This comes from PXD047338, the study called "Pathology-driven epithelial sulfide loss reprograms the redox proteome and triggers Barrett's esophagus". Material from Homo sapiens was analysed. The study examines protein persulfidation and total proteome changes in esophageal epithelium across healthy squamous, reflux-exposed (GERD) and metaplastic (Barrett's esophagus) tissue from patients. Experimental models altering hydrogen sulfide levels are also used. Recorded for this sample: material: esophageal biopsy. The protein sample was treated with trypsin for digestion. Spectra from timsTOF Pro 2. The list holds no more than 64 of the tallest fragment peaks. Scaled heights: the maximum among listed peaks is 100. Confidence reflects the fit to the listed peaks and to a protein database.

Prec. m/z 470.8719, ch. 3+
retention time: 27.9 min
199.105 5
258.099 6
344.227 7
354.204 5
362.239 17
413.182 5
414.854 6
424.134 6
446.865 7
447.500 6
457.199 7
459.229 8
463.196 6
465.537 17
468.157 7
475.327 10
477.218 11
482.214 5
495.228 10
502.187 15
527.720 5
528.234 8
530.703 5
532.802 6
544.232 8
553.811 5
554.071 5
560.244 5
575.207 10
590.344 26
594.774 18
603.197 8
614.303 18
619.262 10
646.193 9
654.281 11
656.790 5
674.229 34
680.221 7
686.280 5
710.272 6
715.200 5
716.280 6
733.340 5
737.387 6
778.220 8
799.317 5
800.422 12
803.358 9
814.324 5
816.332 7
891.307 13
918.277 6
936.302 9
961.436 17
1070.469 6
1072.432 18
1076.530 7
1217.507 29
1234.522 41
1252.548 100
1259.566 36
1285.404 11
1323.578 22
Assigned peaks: 362.239 y3 +SKK; 475.327 y4 +I; 590.344 y5 +D; 737.387 y6 +M[Oxidation]; 961.436 y8 +E[Cation:Al]A; 1252.548 y10 +YQ; 1323.578 y11 +A; 603.197 b5; 674.229 b6 +A; 936.302 b8 +M[Oxidation]D; 344.227 y3-H2O; 1234.522 y10-H2O; 918.277 b8-H2O; 575.207 a5
Peptide call: SAYQEAM[Oxidation]DISKK and an aluminium ion in place of three protons (+23.958 Da), position not fixed by the fragments, fairly confident
Organism: Homo sapiens | Neutral mass: 1409.594 Da